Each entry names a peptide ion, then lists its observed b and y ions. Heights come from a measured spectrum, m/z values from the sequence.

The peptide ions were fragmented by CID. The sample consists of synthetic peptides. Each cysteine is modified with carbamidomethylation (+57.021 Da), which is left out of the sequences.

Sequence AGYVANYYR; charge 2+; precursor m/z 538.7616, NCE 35
mz 175.1190 abund 20 = y1+
mz 292.1292 abund 260 = b3+
mz 338.1823 abund 160 = y2+
mz 391.1976 abund 430 = b4+
mz 393.2007 abund 40 = y6++
mz 462.2347 abund 180 = b5+
mz 474.7323 abund 260 = y7++
mz 501.2456 abund 570 = y3+
mz 503.2431 abund 110 = y8++
mz 576.2776 abund 30 = b6+
mz 615.2885 abund 430 = y4+
mz 686.3256 abund 1000 = y5+
mz 739.3409 abund 50 = b7+
mz 785.3940 abund 300 = y6+
mz 902.4043 abund 20 = b8+
mz 948.4574 abund 20 = y7+

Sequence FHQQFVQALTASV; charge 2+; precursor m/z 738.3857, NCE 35
mz 276.1554 abund 35 = y3+
mz 285.1346 abund 12 = b2+
mz 377.2031 abund 70 = y4+
mz 413.1932 abund 23 = b3+
mz 490.2871 abund 70 = y5+
mz 493.7458 abund 47 = b8++
mz 541.2518 abund 47 = b4+
mz 550.2878 abund 93 = b9++
mz 561.3243 abund 58 = y6+
mz 600.8116 abund 105 = b10++
mz 636.3302 abund 256 = b11++
mz 664.8515 abund 47 = y12++
mz 679.8462 abund 1000 = b12++
mz 688.3202 abund 198 = b5+
mz 689.3828 abund 233 = y7+
mz 787.3886 abund 151 = b6+
mz 788.4512 abund 70 = y8+
mz 915.4471 abund 128 = b7+
mz 986.4843 abund 116 = b8+
mz 1099.5684 abund 279 = b9+
mz 1191.6368 abund 23 = y11+
mz 1200.6160 abund 81 = b10+
mz 1271.6531 abund 35 = b11+

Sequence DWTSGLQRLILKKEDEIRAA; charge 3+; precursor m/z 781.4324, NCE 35
mz 302.1135 abund 74 = b2+
mz 317.1932 abund 44 = y3+
mz 403.1612 abund 44 = b3+
mz 430.2773 abund 441 = y4+
mz 466.2458 abund 177 = y8++
mz 472.7329 abund 74 = b8++
mz 490.1932 abund 29 = b4+
mz 529.2749 abund 74 = b9++
mz 530.2933 abund 147 = y9++
mz 547.2147 abund 29 = b5+
mz 559.3198 abund 515 = y5+
mz 585.8170 abund 44 = b10++
mz 586.8353 abund 118 = y10++
mz 642.3589 abund 74 = b11++
mz 643.3774 abund 132 = y11++
mz 660.2988 abund 88 = b6+
mz 674.3468 abund 471 = y6+
mz 699.9194 abund 103 = y12++
mz 706.4064 abund 103 = b12++
mz 770.4539 abund 338 = b13++
mz 788.3574 abund 44 = b7+
mz 803.3893 abund 735 = y7+
mz 834.9752 abund 323 = b14++
mz 841.9992 abund 132 = y14++
mz 892.4887 abund 676 = b15++
mz 898.5413 abund 147 = y15++
mz 927.0520 abund 368 = y16++
mz 931.4843 abund 911 = y8+
mz 944.4584 abund 147 = b8+
mz 957.0100 abund 647 = b16++
mz 970.5680 abund 808 = y17++
mz 1013.5520 abund 206 = b17++
mz 1021.0919 abund 1000 = y18++
mz 1057.5425 abund 147 = b9+
mz 1059.5793 abund 250 = y9+
mz 1091.6025 abund 44 = b18++
mz 1114.1315 abund 15 = y19++
mz 1127.1211 abund 29 = b19++
mz 1170.6266 abund 294 = b10+
mz 1172.6633 abund 206 = y10+
mz 1283.7107 abund 323 = b11+
mz 1285.7474 abund 88 = y11+
mz 1411.8057 abund 118 = b12+

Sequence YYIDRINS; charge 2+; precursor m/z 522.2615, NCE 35
mz 220.0928 abund 40 = y2+
mz 327.1339 abund 480 = b2+
mz 333.1768 abund 20 = y3+
mz 359.1981 abund 20 = y6++
mz 412.7187 abund 10 = b6++
mz 440.2180 abund 110 = b3+
mz 469.7402 abund 350 = b7++
mz 489.2780 abund 280 = y4+
mz 555.2449 abund 30 = b4+
mz 604.3049 abund 260 = y5+
mz 711.3461 abund 50 = b5+
mz 717.3890 abund 1000 = y6+
mz 824.4301 abund 160 = b6+
mz 880.4523 abund 40 = y7+
mz 938.4730 abund 20 = b7+

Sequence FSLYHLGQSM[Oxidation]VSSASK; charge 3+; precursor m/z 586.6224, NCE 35
mz 235.1077 abund 100 = b2+
mz 363.1786 abund 20 = y7++
mz 392.2140 abund 40 = y4+
mz 406.6945 abund 90 = y8++
mz 470.7238 abund 20 = y9++
mz 473.7427 abund 40 = b8++
mz 479.2460 abund 200 = y5+
mz 499.2346 abund 70 = y10++
mz 511.2551 abund 20 = b4+
mz 517.2587 abund 40 = b9++
mz 555.7766 abund 70 = y11++
mz 578.3144 abund 240 = y6+
mz 624.3061 abund 110 = y12++
mz 640.3106 abund 80 = b11++
mz 648.3140 abund 40 = b5+
mz 683.8267 abund 30 = b12++
mz 705.8377 abund 340 = y13++
mz 725.3498 abund 70 = y7+
mz 761.3981 abund 30 = b6+
mz 762.8612 abund 1000 = b14++
mz 805.8958 abund 440 = y15++
mz 812.3818 abund 120 = y8+
mz 818.4196 abund 20 = b7+
mz 946.4781 abund 60 = b8+
mz 997.4619 abund 30 = y10+

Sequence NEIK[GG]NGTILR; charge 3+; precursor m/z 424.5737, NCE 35
mz 175.1190 abund 30 = y1+
mz 201.1472 abund 30 = y3++
mz 244.0928 abund 300 = b2+
mz 251.6710 abund 20 = y4++
mz 280.1818 abund 20 = y5++
mz 288.2030 abund 120 = y2+
mz 300.1610 abund 40 = b4++
mz 337.2032 abund 70 = y6++
mz 357.1768 abund 200 = b3+
mz 385.6932 abund 90 = b6++
mz 401.2871 abund 310 = y3+
mz 436.2170 abund 30 = b7++
mz 458.2722 abund 170 = y7++
mz 492.7591 abund 30 = b8++
mz 502.3347 abund 70 = y4+
mz 514.8142 abund 1000 = y8++
mz 549.3011 abund 10 = b9++
mz 559.3562 abund 70 = y5+
mz 579.3355 abund 100 = y9++
mz 599.3148 abund 40 = b4+
mz 673.3992 abund 30 = y6+
mz 713.3577 abund 10 = b5+

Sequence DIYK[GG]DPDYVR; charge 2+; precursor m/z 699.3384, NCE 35
mz 229.1183 abund 20 = b2+
mz 274.1874 abund 20 = y2+
mz 392.1816 abund 60 = b3+
mz 437.2507 abund 110 = y3+
mz 503.7513 abund 140 = y7++
mz 552.2776 abund 30 = y4+
mz 585.2829 abund 1000 = y8++
mz 634.3195 abund 200 = b4+
mz 641.8250 abund 270 = y9++
mz 649.3304 abund 660 = y5+
mz 749.3464 abund 240 = b5+
mz 764.3574 abund 600 = y6+
mz 961.4261 abund 50 = b7+
mz 1006.4952 abund 220 = y7+
mz 1124.4895 abund 30 = b8+
mz 1169.5586 abund 60 = y8+
mz 1223.5579 abund 60 = b9+

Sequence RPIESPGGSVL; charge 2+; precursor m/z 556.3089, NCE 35
mz 231.1703 abund 74 = y2+
mz 254.1611 abund 37 = b2+
mz 367.2452 abund 56 = b3+
mz 397.7114 abund 37 = b8++
mz 432.2453 abund 426 = y5+
mz 441.2274 abund 222 = b9++
mz 490.7616 abund 1000 = b10++
mz 496.2878 abund 130 = b4+
mz 529.2980 abund 204 = y6+
mz 583.3198 abund 204 = b5+
mz 616.3301 abund 93 = y7+
mz 737.3940 abund 19 = b7+
mz 794.4155 abund 56 = b8+
mz 881.4476 abund 389 = b9+
mz 980.5160 abund 167 = b10+

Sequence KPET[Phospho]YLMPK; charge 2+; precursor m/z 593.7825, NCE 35
mz 226.1550 abund 330 = b2+
mz 244.1656 abund 550 = y2+
mz 268.6094 abund 50 = b4++
mz 326.1804 abund 30 = y5++
mz 350.1411 abund 20 = b5++
mz 355.1976 abund 90 = b3+
mz 375.2061 abund 290 = y3+
mz 406.6831 abund 130 = b6++
mz 472.2034 abund 190 = b7++
mz 481.2086 abund 1000 = y7++
mz 488.2901 abund 70 = y4+
mz 520.7297 abund 130 = b8++
mz 529.7350 abund 410 = y8++
mz 536.2116 abund 830 = b4+
mz 651.3535 abund 210 = y5+
mz 699.2750 abund 50 = b5+
mz 812.3590 abund 290 = b6+
mz 832.3674 abund 120 = y6+
mz 943.3995 abund 680 = b7+
mz 961.4100 abund 140 = y7+
mz 1040.4523 abund 60 = b8+
mz 1058.4628 abund 130 = y8+

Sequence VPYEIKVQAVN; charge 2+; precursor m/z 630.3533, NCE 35
mz 197.1284 abund 51 = b2+
mz 232.1292 abund 51 = y2+
mz 303.1663 abund 34 = y3+
mz 360.1918 abund 51 = b3+
mz 415.2445 abund 34 = b7++
mz 431.2249 abund 51 = y4+
mz 479.2738 abund 68 = b8++
mz 489.2344 abund 153 = b4+
mz 514.7924 abund 339 = b9++
mz 530.2933 abund 85 = y5+
mz 532.2928 abund 119 = y9++
mz 564.3266 abund 864 = b10++
mz 580.8192 abund 1000 = y10++
mz 602.3184 abund 424 = b5+
mz 658.3882 abund 186 = y6+
mz 730.4134 abund 102 = b6+
mz 771.4723 abund 220 = y7+
mz 829.4818 abund 85 = b7+
mz 900.5149 abund 203 = y8+
mz 957.5404 abund 119 = b8+
mz 1028.5775 abund 356 = b9+
mz 1063.5782 abund 271 = y9+
mz 1127.6459 abund 186 = b10+

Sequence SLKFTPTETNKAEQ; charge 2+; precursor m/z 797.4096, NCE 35
mz 276.1190 abund 20 = y2+
mz 329.2183 abund 50 = b3+
mz 347.1561 abund 20 = y3+
mz 410.1958 abund 10 = y7++
mz 475.2511 abund 40 = y4+
mz 476.2867 abund 250 = b4+
mz 509.2460 abund 20 = y9++
mz 559.7698 abund 140 = y10++
mz 560.2877 abund 50 = b10++
mz 577.3344 abund 450 = b5+
mz 589.2940 abund 50 = y5+
mz 624.3351 abund 180 = b11++
mz 633.3041 abund 30 = y11++
mz 659.8537 abund 60 = b12++
mz 674.3872 abund 30 = b6+
mz 690.3417 abund 170 = y6+
mz 697.3515 abund 530 = y12++
mz 724.3750 abund 620 = b13++
mz 753.8936 abund 30 = y13++
mz 775.4349 abund 140 = b7+
mz 819.3843 abund 40 = y7+
mz 904.4775 abund 90 = b8+
mz 920.4319 abund 40 = y8+
mz 1005.5251 abund 20 = b9+
mz 1017.4847 abund 1000 = y9+
mz 1118.5323 abund 440 = y10+
mz 1119.5681 abund 320 = b10+
mz 1247.6631 abund 150 = b11+
mz 1265.6008 abund 300 = y11+
mz 1318.7002 abund 60 = b12+
mz 1393.6958 abund 10 = y12+
mz 1447.7427 abund 60 = b13+

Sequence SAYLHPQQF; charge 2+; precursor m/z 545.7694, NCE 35
mz 159.0764 abund 30 = b2+
mz 166.0863 abund 130 = y1+
mz 294.1448 abund 120 = y2+
mz 322.1397 abund 180 = b3+
mz 399.2007 abund 30 = b7++
mz 422.2034 abund 20 = y3+
mz 435.2238 abund 100 = b4+
mz 463.2299 abund 1000 = b8++
mz 466.7349 abund 310 = y7++
mz 502.2534 abund 100 = y8++
mz 519.2562 abund 430 = y4+
mz 572.2827 abund 390 = b5+
mz 656.3151 abund 220 = y5+
mz 669.3355 abund 20 = b6+
mz 769.3992 abund 190 = y6+
mz 797.3940 abund 390 = b7+
mz 925.4526 abund 480 = b8+
mz 932.4625 abund 320 = y7+

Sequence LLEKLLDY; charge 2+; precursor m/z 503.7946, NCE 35
mz 182.0812 abund 140 = y1+
mz 227.1754 abund 290 = b2+
mz 297.1081 abund 240 = y2+
mz 356.2180 abund 40 = b3+
mz 390.7105 abund 20 = y6++
mz 410.1922 abund 30 = y3+
mz 413.2577 abund 80 = b7++
mz 447.2526 abund 30 = y7++
mz 484.3130 abund 30 = b4+
mz 523.2762 abund 20 = y4+
mz 597.3970 abund 40 = b5+
mz 651.3712 abund 100 = y5+
mz 710.4811 abund 310 = b6+
mz 780.4138 abund 1000 = y6+
mz 825.5081 abund 300 = b7+
mz 893.4979 abund 70 = y7+